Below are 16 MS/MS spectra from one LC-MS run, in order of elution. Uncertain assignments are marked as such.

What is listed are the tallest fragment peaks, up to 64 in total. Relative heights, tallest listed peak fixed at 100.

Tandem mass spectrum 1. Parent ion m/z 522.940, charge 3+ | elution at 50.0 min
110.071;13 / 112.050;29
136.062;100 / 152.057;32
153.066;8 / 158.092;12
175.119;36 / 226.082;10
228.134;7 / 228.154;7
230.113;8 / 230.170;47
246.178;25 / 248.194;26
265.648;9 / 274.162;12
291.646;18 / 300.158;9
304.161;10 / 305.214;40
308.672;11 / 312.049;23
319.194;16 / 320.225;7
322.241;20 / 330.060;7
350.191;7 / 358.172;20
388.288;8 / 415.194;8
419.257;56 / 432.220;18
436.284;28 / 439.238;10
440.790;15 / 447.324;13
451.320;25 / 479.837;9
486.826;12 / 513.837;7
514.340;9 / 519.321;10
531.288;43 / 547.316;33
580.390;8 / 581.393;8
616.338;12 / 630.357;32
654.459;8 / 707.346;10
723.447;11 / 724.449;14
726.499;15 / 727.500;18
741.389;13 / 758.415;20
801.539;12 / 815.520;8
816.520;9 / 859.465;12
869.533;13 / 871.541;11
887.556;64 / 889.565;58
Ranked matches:
* [TMTpro]-NQC[Carbamidomethyl]TQVVQER via the M+1 peak, probability 0.99
Mods: a TMTpro tag on the N-terminus and carbamidomethylation on C3; Explained intensity: 29%; Observed mass: 1565.798 Da (M+1 peak)
Fragment ions:
y1-NH3	158.092
y1	175.119
y2	304.161
tag ion	305.214
y3-NH3	415.194
b1	419.257
y3	432.220
a2	519.321
y4	531.288
b2	547.316
y5	630.357
b3	707.346
y6-NH3	741.389
y6	758.415
y7	859.465

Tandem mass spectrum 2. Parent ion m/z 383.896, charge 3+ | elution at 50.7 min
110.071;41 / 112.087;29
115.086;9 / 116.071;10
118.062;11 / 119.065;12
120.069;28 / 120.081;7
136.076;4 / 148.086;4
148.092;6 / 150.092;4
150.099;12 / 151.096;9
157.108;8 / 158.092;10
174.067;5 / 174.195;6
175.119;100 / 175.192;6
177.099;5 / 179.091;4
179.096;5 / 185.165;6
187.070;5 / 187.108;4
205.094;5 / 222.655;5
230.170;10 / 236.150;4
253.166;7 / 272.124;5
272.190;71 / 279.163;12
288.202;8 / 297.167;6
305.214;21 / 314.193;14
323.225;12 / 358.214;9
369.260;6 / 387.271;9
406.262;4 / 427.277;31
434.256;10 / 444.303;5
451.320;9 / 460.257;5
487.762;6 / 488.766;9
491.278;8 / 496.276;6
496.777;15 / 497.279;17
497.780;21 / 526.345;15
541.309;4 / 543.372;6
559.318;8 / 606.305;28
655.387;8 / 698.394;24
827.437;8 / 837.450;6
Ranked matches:
* [TMTpro]-EGDVLRR via the M+1 peak, probability 0.95
Mods: a TMTpro tag on the N-terminus; Explained intensity: 51%; Observed mass: 1148.666 Da (M+1 peak)
Fragment ions:
immonium R-NH3	112.087
y1-H2O	157.108
y1-NH3	158.092
y1	175.119
y3^2	222.655
internal GDV	272.124
y4^2	272.190
tag ion	305.214
y2-NH3	314.193
y6^2	358.214
internal VLR	369.260
a1	406.262
y3-NH3	427.277
b1	434.256
y3	444.303
b2	491.278
y4-NH3	526.345
y4	543.372
b3	606.305
y6-NH3	698.394

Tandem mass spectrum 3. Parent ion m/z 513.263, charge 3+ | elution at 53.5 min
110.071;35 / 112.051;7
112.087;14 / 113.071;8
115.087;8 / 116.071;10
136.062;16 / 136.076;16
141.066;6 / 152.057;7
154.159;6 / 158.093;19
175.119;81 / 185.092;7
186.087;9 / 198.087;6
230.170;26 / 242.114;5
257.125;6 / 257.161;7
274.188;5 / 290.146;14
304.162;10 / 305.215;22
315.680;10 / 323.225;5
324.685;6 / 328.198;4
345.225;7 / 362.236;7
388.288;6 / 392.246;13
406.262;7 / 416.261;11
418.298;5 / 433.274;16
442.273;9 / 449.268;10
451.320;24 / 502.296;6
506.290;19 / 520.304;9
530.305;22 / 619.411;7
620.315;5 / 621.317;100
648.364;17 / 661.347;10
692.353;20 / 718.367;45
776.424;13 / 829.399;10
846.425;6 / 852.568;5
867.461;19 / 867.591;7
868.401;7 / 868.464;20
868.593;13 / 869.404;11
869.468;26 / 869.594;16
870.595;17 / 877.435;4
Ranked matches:
* [TMTpro]-SGGDAQGMNAAVR, probability 0.99
Mods: a TMTpro tag on the N-terminus; Explained intensity: 48%; Observed mass: 1536.767 Da
Fragment ions:
immonium R-NH3	112.087
y1-NH3	158.093
y1	175.119
internal QG	186.087
internal AQG	257.125
y2-NH3	257.161
y2	274.188
tag ion	305.215
y3-NH3	328.198
y3	345.225
b1	392.246
y4	416.261
b2	449.268
b3	506.290
y5	530.305
b4	621.317
y6	661.347
b5	692.353
y7	718.367
y8-NH3	829.399
y8	846.425
b7	877.435

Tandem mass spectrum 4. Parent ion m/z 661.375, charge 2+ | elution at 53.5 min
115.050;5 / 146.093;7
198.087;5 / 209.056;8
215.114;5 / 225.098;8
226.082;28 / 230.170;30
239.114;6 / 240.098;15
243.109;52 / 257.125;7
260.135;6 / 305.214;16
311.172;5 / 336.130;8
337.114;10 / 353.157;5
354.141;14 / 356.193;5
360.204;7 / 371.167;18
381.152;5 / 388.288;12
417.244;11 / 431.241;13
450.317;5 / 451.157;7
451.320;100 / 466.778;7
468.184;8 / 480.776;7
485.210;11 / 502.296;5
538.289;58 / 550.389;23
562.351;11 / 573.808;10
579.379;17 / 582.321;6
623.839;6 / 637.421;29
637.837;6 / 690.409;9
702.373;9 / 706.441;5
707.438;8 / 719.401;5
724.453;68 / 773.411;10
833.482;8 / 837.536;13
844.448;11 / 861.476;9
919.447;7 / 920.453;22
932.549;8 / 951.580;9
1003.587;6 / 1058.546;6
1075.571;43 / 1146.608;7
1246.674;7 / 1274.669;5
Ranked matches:
* NQQNISSVK[TMTpro], probability 0.99
Mods: a TMTpro tag on K9; Explained intensity: 47%; Observed mass: 1320.735 Da
Fragment ions:
a2	215.114
b2-H2O	225.098
b2-NH3	226.082
b2	243.109
internal QQ	257.125
tag ion	305.214
b3-H2O	353.157
b3-NH3	354.141
internal QNI	356.193
b3	371.167
y1	451.320
b4-NH3	468.184
b4	485.210
y2	550.389
y3	637.421
y4-H2O	706.441
y4	724.453
y5	837.536
y6	951.580

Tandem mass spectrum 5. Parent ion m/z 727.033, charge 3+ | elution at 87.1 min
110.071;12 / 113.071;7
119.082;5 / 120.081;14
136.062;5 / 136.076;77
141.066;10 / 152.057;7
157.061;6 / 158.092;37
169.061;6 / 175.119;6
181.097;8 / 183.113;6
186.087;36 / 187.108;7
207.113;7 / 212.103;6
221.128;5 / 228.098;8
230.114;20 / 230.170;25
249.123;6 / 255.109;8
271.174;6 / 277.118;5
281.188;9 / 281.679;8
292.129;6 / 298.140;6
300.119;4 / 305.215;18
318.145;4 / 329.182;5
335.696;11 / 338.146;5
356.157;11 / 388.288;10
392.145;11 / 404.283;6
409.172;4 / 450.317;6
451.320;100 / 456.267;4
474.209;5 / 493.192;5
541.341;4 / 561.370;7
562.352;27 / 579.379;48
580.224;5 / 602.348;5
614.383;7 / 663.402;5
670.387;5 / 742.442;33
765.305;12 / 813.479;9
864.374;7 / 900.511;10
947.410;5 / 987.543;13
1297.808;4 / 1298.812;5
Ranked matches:
* NASTFEDVTQVSSAYQK[TMTpro], probability 0.99
Mods: a TMTpro tag on K17; Explained intensity: 71%; Observed mass: 2178.077 Da
Fragment ions:
immonium F	120.081
immonium Y	136.076
a2	158.092
b2-NH3	169.061
b2	186.087
internal VS	187.108
internal TQ-H2O	212.103
internal TF-CO	221.128
internal TQ	230.114
internal TF	249.123
b3-H2O	255.109
internal FE	277.118
y2-NH3^2	281.679
internal YQ	292.129
tag ion	305.215
internal VTQ	329.182
b4-H2O	356.157
internal FED	392.145
internal SSAY	409.172
y1	451.320
internal TFED	493.192
y2-H2O	561.370
y2-NH3	562.352
y2	579.379
y3	742.442
b7	765.305
y4	813.479
b8	864.374
y5	900.511
b9-H2O	947.410
y6	987.543

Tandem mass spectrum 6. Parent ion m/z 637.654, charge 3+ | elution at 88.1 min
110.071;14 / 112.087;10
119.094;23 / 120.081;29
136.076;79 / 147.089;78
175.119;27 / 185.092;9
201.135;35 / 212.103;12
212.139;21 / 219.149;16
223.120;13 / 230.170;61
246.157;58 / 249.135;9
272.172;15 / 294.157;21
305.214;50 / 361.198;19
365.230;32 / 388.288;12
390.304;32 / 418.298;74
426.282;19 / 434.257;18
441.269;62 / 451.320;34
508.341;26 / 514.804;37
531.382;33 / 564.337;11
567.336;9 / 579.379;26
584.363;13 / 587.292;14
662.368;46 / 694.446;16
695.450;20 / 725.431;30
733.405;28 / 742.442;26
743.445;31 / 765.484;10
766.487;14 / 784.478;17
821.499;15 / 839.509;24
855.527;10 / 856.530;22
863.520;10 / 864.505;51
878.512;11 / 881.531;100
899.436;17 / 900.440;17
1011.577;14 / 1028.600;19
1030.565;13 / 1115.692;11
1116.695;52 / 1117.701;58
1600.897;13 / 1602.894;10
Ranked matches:
* [TMTpro]-ELDAYNPNTPEWR via the M+2 peak, probability 0.90
Mods: a TMTpro tag on the N-terminus; Explained intensity: 19%; Observed mass: 1909.940 Da (M+2 peak)
Fragment ions:
immonium R-NH3	112.087
immonium Y	136.076
y1	175.119
tag ion	305.214
y2	361.198
b1	434.257
y4	587.292
b3	662.368
b4	733.405
y7	899.436
y7 iso1	900.440

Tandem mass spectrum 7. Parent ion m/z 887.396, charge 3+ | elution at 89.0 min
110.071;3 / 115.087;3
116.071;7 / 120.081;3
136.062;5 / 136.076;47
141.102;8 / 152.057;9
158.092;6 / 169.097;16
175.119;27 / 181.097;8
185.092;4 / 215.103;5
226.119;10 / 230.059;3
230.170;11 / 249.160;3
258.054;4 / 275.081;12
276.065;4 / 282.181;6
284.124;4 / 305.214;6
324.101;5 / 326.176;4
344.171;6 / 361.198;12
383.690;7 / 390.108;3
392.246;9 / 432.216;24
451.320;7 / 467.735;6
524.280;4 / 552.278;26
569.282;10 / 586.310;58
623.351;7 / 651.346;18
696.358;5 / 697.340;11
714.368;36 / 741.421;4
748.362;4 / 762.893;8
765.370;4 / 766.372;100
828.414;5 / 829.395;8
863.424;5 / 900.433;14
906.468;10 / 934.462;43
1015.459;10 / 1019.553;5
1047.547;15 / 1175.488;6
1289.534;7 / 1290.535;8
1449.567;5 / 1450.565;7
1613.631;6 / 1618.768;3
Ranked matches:
* [TMTpro]-SC[Carbamidomethyl]VDPALYC[Carbamidomethyl]NC[Carbamidomethyl]DADQPQWR via the M+1 peak, probability 0.99
Mods: a TMTpro tag on the N-terminus, carbamidomethylation on C2, carbamidomethylation on C9 and carbamidomethylation on C11; Explained intensity: 80%; Observed mass: 2659.166 Da (M+1 peak)
Fragment ions:
immonium Y	136.076
internal PA-CO	141.102
y1-NH3	158.092
internal PA	169.097
y1	175.119
internal VD	215.103
internal QP	226.119
internal C[Carbamidomethyl]N	275.081
internal C[Carbamidomethyl]D	276.065
internal PAL	282.181
internal DPA	284.124
tag ion	305.214
internal YC[Carbamidomethyl]	324.101
y2-NH3	344.171
y2	361.198
internal NC[Carbamidomethyl]D	390.108
b1	392.246
a2	524.280
b2	552.278
y4-NH3	569.282
y4	586.310
a3	623.351
b3	651.346
y5-NH3	697.340
y5	714.368
b4-H2O	748.362
b4	766.372
y6	829.395
b5	863.424
y7	900.433
a6	906.468
b6	934.462
y8	1015.459
a7	1019.553
b7	1047.547
y9	1175.488
y10	1289.534
y10 iso1	1290.535
y11	1449.567
y11 iso1	1450.565

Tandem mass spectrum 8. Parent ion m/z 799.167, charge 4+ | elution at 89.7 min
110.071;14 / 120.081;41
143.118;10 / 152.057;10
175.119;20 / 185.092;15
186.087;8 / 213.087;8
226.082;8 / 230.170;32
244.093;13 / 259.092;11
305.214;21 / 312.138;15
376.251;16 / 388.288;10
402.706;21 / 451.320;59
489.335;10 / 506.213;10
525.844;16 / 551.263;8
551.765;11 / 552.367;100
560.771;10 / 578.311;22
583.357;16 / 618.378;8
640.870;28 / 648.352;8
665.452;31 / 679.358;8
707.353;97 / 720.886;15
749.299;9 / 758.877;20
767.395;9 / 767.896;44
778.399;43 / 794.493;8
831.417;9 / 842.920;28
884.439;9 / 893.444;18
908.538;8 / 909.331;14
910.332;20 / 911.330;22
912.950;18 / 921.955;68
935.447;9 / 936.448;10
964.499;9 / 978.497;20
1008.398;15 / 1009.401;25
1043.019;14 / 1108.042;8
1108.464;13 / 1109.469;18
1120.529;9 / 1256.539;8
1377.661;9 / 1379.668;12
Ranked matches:
* [TMTpro]-AIEK[TMTpro]DDC[Carbamidomethyl]DETGIEEANELTK[TMTpro] via the M+1 peak, probability 0.99
Mods: a TMTpro tag on the N-terminus, a TMTpro tag on K4, carbamidomethylation on C7 and a TMTpro tag on K20; Explained intensity: 47%; Observed mass: 3192.639 Da (M+1 peak)
Fragment ions:
internal AN	186.087
internal NE-H2O	226.082
internal NE	244.093
internal EE	259.092
tag ion	305.214
b1	376.251
y1	451.320
b2	489.335
b4^2	525.844
y2	552.367
b5^2	583.357
b3	618.378
b6^2	640.870
y3	665.452
b7^2	720.886
b8^2	778.399
y4	794.493
b9^2	842.920
b10-H2O^2	884.439
b10^2	893.444
y5	908.538
b11-H2O^2	912.950
b11^2	921.955
b12^2	978.497
b13^2	1043.019

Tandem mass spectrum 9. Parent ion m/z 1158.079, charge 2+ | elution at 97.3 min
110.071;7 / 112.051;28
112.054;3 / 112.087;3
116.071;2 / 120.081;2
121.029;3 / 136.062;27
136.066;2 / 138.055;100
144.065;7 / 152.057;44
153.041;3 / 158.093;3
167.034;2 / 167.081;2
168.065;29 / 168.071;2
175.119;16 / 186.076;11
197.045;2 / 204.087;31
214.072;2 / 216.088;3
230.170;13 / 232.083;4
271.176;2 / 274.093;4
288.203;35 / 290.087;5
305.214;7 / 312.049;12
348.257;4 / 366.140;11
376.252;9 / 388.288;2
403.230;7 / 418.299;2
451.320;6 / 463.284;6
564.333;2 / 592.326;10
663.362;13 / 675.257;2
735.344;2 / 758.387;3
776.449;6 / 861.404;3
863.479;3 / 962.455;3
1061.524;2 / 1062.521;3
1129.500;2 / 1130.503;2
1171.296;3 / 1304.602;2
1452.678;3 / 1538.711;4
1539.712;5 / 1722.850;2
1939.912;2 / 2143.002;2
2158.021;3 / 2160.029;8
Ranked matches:
* [TMTpro]-ASEALSFNEVTSGAQDDLR via the M+1 peak, probability 0.99
Mods: a TMTpro tag on the N-terminus; Explained intensity: 27%; Observed mass: 2314.143 Da (M+1 peak)
Fragment ions:
immonium R-NH3	112.087
immonium F	120.081
y1-NH3	158.093
y1	175.119
y2-NH3	271.176
y2	288.203
tag ion	305.214
a1	348.257
b1	376.252
y3	403.230
b2	463.284
a3	564.333
b3	592.326
b4	663.362
b5	776.449
y8	861.404
b6	863.479
y9	962.455
y10	1061.524
y10 iso1	1062.521
y12	1304.602
y14	1538.711
y14 iso1	1539.712

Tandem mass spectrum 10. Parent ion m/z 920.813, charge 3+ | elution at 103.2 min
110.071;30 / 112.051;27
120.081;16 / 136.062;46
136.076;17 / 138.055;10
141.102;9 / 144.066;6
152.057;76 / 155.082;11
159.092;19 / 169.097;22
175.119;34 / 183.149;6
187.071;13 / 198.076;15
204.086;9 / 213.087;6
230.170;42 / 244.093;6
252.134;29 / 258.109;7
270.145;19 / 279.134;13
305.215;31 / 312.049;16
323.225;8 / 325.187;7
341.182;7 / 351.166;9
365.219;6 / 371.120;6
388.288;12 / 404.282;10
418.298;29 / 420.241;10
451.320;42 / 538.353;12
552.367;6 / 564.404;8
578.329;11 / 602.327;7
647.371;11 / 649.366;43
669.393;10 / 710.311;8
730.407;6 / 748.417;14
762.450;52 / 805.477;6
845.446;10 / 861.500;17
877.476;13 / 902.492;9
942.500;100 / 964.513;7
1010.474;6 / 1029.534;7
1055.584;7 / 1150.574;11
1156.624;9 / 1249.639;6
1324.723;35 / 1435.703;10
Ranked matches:
* [TMTpro]-IC[Carbamidomethyl]AIN[Deamidated]SEGVGEPATLPGSVVAQER via the M+1 peak, probability 0.90
Mods: a TMTpro tag on the N-terminus, carbamidomethylation on C2 and deamidation on N5; Explained intensity: 42%; Observed mass: 2759.417 Da (M+1 peak)
Fragment ions:
y1	175.119
y4^2	252.134
internal PAT	270.145
tag ion	305.215
internal PGSV	341.182
b1	418.298
b2	578.329
y5	602.327
b3	649.366
b4	762.450
y8	845.446
b5	877.476
y9	942.500
b6	964.513
y10	1055.584
b8	1150.574
y11	1156.624
b9	1249.639
y13	1324.723
b11	1435.703

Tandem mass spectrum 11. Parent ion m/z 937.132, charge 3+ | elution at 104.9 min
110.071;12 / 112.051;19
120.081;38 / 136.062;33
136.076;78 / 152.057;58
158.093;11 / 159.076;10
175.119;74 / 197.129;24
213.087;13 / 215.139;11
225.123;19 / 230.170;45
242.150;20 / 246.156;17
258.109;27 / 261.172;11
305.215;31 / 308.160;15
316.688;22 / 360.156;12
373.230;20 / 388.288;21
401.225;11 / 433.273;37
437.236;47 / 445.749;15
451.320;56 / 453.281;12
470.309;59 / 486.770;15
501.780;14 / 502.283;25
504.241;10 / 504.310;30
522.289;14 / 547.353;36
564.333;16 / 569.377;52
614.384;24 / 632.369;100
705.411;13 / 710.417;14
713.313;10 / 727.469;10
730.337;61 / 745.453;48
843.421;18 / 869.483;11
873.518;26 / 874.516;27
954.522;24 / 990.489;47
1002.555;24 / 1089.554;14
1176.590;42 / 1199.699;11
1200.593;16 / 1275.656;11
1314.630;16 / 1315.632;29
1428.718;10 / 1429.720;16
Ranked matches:
* NK[TMTpro]YGSETSDFTVSVFIPEEEAR, probability 0.99
Mods: a TMTpro tag on K2; Explained intensity: 30%; Observed mass: 2808.374 Da
Fragment ions:
immonium F	120.081
immonium Y	136.076
y1-NH3	158.093
y1	175.119
y2	246.156
tag ion	305.215
y4	504.241
b2	547.353
b3	710.417
y6-NH3	713.313
y6	730.337
y7	843.421
y8	990.489
y9	1089.554
y10	1176.590
y11	1275.656

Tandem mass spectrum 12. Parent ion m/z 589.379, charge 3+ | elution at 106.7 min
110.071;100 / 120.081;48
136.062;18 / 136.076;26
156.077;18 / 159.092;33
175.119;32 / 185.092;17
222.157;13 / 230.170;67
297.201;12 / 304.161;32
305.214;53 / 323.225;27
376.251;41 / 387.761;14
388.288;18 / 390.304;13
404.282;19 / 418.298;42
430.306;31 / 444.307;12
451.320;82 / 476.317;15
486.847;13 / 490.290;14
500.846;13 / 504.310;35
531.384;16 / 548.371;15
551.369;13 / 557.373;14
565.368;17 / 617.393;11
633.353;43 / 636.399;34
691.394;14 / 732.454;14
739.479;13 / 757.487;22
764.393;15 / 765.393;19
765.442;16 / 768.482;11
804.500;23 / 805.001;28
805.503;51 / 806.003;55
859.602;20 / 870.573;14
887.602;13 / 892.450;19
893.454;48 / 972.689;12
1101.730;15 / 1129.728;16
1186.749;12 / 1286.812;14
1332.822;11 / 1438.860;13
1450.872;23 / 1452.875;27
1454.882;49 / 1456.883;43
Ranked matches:
* [TMTpro]-RILSLLEGQK[TMTpro] via the M+1 peak, probability 0.98
Mods: a TMTpro tag on the N-terminus and a TMTpro tag on K10; Explained intensity: 23%; Observed mass: 1765.115 Da (M+1 peak)
Fragment ions:
tag ion	305.214
b4^2	387.761
b5^2	444.307
y1	451.320
b6^2	500.846
b2-NH3	557.373
b7^2	565.368
y3	636.399
b4-NH3	757.487
y4	765.442
a5	859.602
b5-NH3	870.573
b5	887.602
a7	1101.730
b7	1129.728
b8	1186.749
y9-H2O	1286.812

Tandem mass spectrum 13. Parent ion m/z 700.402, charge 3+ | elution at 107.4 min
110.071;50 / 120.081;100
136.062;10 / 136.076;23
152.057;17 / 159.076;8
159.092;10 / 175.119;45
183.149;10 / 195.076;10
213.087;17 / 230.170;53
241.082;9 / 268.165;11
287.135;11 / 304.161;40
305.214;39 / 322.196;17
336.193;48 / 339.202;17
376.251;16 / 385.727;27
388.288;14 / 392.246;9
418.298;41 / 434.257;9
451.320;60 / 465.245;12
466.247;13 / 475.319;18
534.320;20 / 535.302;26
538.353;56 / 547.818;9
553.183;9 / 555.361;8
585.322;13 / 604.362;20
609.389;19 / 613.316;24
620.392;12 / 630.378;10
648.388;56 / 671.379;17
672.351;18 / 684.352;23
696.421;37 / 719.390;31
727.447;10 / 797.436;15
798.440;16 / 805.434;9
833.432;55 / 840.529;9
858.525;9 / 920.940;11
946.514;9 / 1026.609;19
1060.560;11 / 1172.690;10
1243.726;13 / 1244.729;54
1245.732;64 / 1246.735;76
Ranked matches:
* [TMTpro]-AASHVLQTVWSYK[TMTpro] via the M+1 peak, probability 0.20
* [TMTpro]-LGPGRPRYSFLDLFR via the M+1 peak, probability 0.15
* none of these, probability 0.65
More than one peptide fits the precursor and some of the fragments.
Observed mass: 2098.184 Da (M+1 peak)
Fragment ions, assuming the first:
immonium H	110.071
immonium Y	136.076
immonium W	159.092
tag ion	305.214
b4^2	336.193
b1	376.251
b5^2	385.727
y1	451.320
b3	534.320
y6-H2O^2	535.302
b8-H2O^2	547.818
b4	671.379

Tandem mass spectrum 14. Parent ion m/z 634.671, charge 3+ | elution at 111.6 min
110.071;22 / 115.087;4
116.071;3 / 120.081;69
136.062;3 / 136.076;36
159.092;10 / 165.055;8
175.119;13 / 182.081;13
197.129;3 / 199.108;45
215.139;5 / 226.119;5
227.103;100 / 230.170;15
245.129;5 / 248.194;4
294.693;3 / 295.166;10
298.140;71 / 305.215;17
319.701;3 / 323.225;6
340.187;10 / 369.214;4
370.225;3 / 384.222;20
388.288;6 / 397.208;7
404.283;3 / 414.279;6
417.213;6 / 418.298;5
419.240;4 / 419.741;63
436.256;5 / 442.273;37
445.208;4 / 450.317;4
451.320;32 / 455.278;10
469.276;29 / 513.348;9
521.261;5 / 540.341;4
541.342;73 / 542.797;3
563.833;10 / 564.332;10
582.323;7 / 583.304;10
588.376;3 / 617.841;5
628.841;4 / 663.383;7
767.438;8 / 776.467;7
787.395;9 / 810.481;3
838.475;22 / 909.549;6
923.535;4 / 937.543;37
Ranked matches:
* [TMTpro]-HVPEAVPEAFPELY, probability 0.99
Mods: a TMTpro tag on the N-terminus; Explained intensity: 76%; Observed mass: 1900.991 Da
Fragment ions:
immonium H	110.071
immonium F	120.081
immonium Y	136.076
y1	182.081
internal VP	197.129
internal PE-CO	199.108
internal PE	227.103
internal FP	245.129
y2	295.166
internal PEA	298.140
tag ion	305.215
b3^2	319.701
internal PEL	340.187
b4^2	384.222
internal VPEA	397.208
a1	414.279
b5^2	419.741
b1	442.273
internal PEAF	445.208
b6^2	469.276
a2	513.348
y4	521.261
b2	541.342
b8^2	582.323
b9^2	617.841
b4	767.438
a5	810.481
b5	838.475
a6	909.549
b6	937.543

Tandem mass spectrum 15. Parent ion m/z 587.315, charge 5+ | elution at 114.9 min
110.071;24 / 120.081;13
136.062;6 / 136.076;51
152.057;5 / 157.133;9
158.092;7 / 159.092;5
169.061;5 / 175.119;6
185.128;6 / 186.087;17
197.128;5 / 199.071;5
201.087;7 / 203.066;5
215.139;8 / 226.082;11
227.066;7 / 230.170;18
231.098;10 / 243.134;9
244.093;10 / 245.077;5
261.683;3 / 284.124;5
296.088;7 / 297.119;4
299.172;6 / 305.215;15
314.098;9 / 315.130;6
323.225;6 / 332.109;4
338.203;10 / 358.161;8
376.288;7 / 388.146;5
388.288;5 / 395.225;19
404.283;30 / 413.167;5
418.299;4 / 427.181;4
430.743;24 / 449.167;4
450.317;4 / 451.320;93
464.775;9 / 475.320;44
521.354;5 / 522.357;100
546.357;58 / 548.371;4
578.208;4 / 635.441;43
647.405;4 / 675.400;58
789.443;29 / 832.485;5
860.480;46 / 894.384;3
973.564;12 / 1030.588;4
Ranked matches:
* [TMTpro]-VAAENAIGQSDYTEIEDSVLAK[TMTpro] via the M+1 peak, probability 0.99
Mods: a TMTpro tag on the N-terminus and a TMTpro tag on K22; Explained intensity: 78%; Observed mass: 2931.539 Da (M+1 peak)
Fragment ions:
immonium Y	136.076
internal AI-CO	157.133
internal NA-CO	158.092
internal AI	185.128
internal NA	186.087
internal AE	201.087
internal SD	203.066
internal EI-CO	215.139
internal EN-H2O	226.082
internal ED-H2O	227.066
internal TE	231.098
internal EI	243.134
internal EN	244.093
internal ED	245.077
y2^2	261.683
internal AEN-H2O	297.119
internal NAI	299.172
tag ion	305.215
internal EDS-H2O	314.098
internal AEN	315.130
internal EDS	332.109
internal IED	358.161
a1	376.288
internal GQSD	388.146
b1	404.283
y1	451.320
b2	475.320
y2	522.357
b3	546.357
y3	635.441
a4	647.405
b4	675.400
b5	789.443
a6	832.485
b6	860.480
b7	973.564
b8	1030.588

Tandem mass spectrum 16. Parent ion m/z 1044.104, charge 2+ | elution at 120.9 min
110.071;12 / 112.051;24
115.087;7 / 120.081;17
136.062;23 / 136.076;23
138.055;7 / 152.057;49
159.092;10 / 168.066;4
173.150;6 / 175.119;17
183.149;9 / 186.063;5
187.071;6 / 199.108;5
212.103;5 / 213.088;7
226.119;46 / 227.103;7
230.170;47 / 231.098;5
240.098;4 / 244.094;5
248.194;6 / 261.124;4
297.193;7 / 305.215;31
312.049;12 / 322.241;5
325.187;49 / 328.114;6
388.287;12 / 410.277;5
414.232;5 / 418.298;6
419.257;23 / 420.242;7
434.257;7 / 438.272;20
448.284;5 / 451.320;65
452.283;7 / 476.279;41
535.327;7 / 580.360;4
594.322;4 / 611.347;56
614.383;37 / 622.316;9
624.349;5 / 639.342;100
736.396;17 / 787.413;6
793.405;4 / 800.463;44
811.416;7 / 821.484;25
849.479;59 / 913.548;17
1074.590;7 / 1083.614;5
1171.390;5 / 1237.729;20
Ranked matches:
* [TMTpro]-NGYPIPQVIWYK[TMTpro] via the M+1 peak, probability 0.99
Mods: a TMTpro tag on the N-terminus and a TMTpro tag on K12; Explained intensity: 65%; Observed mass: 2086.193 Da (M+1 peak)
Fragment ions:
immonium Y	136.076
immonium W	159.092
internal PQ	226.119
internal YP	261.124
tag ion	305.215
internal PQV	325.187
b1	419.257
internal IPQV	438.272
a2	448.284
y1	451.320
b2	476.279
internal PIPQV	535.327
a3	611.347
y2	614.383
b3-NH3	622.316
internal PQVIW	624.349
b3	639.342
b4	736.396
internal PQVIWY	787.413
y3	800.463
a5	821.484
b5	849.479
y4	913.548
b7	1074.590
y7	1237.729

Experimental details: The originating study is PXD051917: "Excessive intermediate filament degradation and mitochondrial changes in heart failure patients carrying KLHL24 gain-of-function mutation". Sample organism: Homo sapiens. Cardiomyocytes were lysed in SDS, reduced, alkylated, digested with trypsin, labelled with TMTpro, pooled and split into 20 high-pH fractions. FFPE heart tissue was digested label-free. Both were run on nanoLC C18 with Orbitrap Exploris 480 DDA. Digested with trypsin. Which instrument and fragmentation? Orbitrap Exploris 480 and HCD.